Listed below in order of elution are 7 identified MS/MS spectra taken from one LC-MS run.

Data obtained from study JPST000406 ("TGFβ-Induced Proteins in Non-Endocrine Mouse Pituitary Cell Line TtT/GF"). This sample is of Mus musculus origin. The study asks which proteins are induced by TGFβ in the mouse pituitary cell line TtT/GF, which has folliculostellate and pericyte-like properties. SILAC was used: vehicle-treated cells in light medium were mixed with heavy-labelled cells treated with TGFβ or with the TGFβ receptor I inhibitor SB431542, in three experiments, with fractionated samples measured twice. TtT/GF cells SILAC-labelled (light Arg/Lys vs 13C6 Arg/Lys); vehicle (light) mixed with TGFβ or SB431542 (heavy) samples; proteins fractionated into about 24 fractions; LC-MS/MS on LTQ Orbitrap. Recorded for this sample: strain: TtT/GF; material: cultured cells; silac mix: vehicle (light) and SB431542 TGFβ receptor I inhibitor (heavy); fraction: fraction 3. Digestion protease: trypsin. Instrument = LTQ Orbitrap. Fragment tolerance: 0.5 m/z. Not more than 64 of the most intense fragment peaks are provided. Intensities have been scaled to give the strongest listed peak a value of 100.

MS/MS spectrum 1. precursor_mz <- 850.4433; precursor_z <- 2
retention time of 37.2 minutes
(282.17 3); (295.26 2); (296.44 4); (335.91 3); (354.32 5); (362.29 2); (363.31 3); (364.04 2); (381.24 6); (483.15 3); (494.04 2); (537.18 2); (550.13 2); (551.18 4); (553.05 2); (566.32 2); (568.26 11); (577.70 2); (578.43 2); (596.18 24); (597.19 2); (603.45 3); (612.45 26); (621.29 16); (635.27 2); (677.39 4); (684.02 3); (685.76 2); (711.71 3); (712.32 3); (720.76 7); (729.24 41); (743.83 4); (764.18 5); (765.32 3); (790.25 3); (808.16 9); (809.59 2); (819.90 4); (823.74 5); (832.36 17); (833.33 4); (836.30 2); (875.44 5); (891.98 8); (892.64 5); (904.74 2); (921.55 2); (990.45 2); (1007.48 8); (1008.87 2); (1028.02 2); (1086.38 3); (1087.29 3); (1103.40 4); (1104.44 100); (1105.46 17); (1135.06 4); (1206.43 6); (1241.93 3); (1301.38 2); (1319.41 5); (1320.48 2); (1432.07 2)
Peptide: LESEHPDQAQAILSR[Label:13C(6)], probability 0.99
Theoretical neutral mass: 1698.8632 Da; Bonds covered: 7 of 14
Ions assigned: 381.24 y3, 568.26 a5 or b10(2+), 596.18 b5, 597.19 b5 M+1, 612.45 y11-H2O(2+), 621.29 y11(2+), 685.76 y12(2+), 729.24 y13(2+), 790.25 b7-H2O, 808.16 b7, 875.44 y8-NH3, 1086.38 y10-H2O, 1104.44 y10, 1105.46 y10 M+1, 1206.43 b11, 1301.38 b12-H2O, 1319.41 b12, 1320.48 b12 M+1

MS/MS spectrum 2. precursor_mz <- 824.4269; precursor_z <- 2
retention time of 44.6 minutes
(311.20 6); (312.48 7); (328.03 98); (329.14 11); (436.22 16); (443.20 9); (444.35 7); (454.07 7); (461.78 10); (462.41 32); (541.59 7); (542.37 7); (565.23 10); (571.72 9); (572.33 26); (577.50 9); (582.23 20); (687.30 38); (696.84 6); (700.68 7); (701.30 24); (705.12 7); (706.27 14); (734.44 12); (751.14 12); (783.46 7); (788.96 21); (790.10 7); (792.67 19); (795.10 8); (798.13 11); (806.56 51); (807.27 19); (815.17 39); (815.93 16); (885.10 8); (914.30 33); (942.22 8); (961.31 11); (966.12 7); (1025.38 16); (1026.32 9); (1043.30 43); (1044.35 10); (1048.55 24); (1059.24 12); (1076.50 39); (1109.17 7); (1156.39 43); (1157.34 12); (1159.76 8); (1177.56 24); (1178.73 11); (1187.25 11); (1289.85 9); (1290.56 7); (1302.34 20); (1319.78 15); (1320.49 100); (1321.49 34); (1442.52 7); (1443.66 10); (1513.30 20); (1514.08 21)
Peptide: K[Label:13C(6)]AGTQIENIDEDFR[Label:13C(6)], probability 0.99
Theoretical neutral mass: 1646.8303 Da; Bonds covered: 8 of 13
Ions assigned: 311.20 y2-NH3, 328.03 y2, 443.20 y3, 572.33 y4, 687.30 y5, 706.27 a7, 734.44 b7 or b13(2+), 815.17 precursor-H2O(2+), 914.30 y7, 961.31 b9, 1025.38 y8-H2O, 1026.32 y8-H2O M+1, 1043.30 y8, 1044.35 y8 M+1, 1076.50 b10, 1156.39 y9, 1157.34 y9 M+1, 1320.49 b12, 1321.49 b12 M+1, 1442.52 y12

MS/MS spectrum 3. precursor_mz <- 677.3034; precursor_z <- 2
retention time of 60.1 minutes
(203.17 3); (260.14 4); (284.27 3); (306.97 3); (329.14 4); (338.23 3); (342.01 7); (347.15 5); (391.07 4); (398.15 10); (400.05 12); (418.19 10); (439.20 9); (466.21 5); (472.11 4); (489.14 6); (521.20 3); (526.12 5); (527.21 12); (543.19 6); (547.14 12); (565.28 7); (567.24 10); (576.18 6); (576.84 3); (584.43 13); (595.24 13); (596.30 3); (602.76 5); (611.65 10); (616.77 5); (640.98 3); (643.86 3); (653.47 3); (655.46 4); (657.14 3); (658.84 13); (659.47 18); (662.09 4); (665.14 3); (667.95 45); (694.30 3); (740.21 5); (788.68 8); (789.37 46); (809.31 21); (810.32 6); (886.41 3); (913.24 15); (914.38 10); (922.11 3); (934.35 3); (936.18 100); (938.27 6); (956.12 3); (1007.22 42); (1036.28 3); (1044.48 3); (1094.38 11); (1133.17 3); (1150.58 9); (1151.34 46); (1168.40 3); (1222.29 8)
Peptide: MAGSAFDFENMK[Label:13C(6)], probability 0.99
Theoretical neutral mass: 1352.5836 Da; Bonds covered: 9 of 11
Ions assigned: 203.17 b2, 260.14 b3, 284.27 y2, 329.14 b4-H2O, 347.15 b4, 398.15 y3, 400.05 b5-H2O, 418.19 b5, 527.21 y4, 547.14 b6-H2O, 565.28 b6, 567.24 y10-H2O(2+), 576.18 y10(2+), 611.65 y11(2+), 657.14 y5-NH3, 662.09 b7-H2O, 667.95 precursor-H2O(2+), 789.37 y6, 809.31 b8-H2O, 810.32 b8-H2O M+1, 936.18 y7, 938.27 b9-H2O, 956.12 b9, 1007.22 y8, 1094.38 y9, 1151.34 y10, 1222.29 y11

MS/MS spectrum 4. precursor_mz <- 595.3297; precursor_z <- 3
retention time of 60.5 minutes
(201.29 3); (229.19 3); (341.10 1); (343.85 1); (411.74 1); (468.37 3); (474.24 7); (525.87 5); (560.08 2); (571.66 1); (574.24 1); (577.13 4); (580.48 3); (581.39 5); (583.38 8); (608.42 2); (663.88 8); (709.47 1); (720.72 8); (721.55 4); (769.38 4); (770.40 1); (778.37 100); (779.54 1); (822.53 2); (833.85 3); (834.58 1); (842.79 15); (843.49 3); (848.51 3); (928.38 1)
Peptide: VEDNFEDIITK[Label:13C(6)]PPVR[Label:13C(6)], probability 0.99
Theoretical neutral mass: 1782.9555 Da; Bonds covered: 10 of 14
Ions assigned: 229.19 b2, 468.37 y8(2+), 474.24 y4, 525.87 y9(2+), 581.39 y10-H2O(2+), 608.42 y5, 663.88 y11(2+), 709.47 y6, 720.72 y12(2+), 769.38 y13-H2O(2+), 778.37 y13(2+), 822.53 y7, 833.85 y14-H2O(2+), 842.79 y14(2+)

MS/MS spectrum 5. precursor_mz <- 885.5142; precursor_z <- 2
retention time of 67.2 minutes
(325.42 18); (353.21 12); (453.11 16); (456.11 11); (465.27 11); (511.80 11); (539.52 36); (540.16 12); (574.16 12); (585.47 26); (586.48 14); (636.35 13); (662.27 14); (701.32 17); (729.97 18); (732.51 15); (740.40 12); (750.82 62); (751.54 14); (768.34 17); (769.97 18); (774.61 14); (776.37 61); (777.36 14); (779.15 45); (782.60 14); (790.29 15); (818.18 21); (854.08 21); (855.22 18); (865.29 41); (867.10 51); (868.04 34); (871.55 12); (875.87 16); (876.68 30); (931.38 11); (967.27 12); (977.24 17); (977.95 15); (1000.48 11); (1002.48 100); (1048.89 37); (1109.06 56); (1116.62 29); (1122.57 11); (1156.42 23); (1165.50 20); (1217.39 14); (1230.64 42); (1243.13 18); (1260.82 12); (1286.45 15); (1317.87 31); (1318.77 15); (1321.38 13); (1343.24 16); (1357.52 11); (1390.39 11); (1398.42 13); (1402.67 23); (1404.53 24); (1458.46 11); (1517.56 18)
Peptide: VLVDINNPEPLIQTAK[Label:13C(6)], probability 0.99
Theoretical neutral mass: 1769.0030 Da; Bonds covered: 9 of 15
Ions assigned: 325.42 y3, 453.11 y4, 540.16 b5, 636.35 b6-H2O, 729.97 y13(2+), 740.40 a7, 751.54 b7-NH3, 768.34 b7, 776.37 y7, 777.36 y7 M+1, 779.15 y14(2+), 865.29 b8, 876.68 precursor-H2O(2+), 1002.48 y9, 1116.62 y10, 1230.64 y11, 1317.87 b12, 1318.77 b12 M+1

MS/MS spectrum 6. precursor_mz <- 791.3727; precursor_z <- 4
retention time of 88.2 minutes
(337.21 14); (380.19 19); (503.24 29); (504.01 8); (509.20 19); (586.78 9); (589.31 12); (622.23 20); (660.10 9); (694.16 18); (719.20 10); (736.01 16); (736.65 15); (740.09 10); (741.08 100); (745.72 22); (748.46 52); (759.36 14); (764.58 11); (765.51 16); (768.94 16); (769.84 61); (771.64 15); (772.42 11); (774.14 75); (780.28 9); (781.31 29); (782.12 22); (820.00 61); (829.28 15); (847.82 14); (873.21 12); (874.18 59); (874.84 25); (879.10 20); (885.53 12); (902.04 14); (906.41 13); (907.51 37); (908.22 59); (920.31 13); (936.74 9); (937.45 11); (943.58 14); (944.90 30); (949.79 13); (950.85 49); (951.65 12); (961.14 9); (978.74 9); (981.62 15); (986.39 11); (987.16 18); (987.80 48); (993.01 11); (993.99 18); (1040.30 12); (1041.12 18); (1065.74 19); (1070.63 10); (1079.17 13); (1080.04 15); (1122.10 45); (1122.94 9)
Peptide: SPQETYDVYC[Carbamidomethyl]YVDHLDGDVFHITAPSK[Label:13C(6)], probability 0.99
Theoretical neutral mass: 3161.4384 Da; Bonds covered: 10 of 26
Ions assigned: 337.21 y3, 509.20 y5, 622.23 y6 or b10(2+), 748.46 y19(3+), 759.36 y7, 820.00 y21(3+), 874.18 y22(3+), 879.10 y16(2+), 906.41 y8, 908.22 y23(3+), 920.31 b8, 950.85 y24(3+), 1122.10 y19(2+)

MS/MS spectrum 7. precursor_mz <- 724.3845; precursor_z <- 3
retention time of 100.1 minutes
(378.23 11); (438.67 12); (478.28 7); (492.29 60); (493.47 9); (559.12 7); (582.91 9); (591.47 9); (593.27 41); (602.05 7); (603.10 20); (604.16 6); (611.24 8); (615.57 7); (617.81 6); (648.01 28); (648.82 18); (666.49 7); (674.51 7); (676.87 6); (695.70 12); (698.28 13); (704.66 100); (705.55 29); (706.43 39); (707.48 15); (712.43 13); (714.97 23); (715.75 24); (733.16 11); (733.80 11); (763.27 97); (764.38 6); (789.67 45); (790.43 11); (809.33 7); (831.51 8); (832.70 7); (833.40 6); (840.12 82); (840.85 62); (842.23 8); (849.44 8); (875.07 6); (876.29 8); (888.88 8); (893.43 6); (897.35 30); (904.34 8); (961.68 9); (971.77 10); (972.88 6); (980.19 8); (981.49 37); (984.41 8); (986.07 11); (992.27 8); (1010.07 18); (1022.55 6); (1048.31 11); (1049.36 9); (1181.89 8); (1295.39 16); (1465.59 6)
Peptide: DEGWLAEHMLILGITNPAGK[Label:13C(6)], probability 0.99
Theoretical neutral mass: 2170.1188 Da; Bonds covered: 9 of 19
Ions assigned: 378.23 y4, 438.67 y9(2+), 492.29 y5, 493.47 y5 M+1, 582.91 b10-H2O(2+), 593.27 y6, 617.81 y12(2+), 676.87 y13-H2O(2+), 704.66 b12(2+), 706.43 y7, 707.48 y7 M+1, 733.80 b13(2+), 763.27 y8, 764.38 y8 M+1, 789.67 b14(2+), 831.51 b15-H2O(2+), 833.40 y16-H2O(2+), 840.12 b15(2+), 888.88 b16-NH3(2+) or b16-H2O(2+), 897.35 b16(2+), 981.49 b18(2+), 1010.07 b19(2+), 1465.59 b13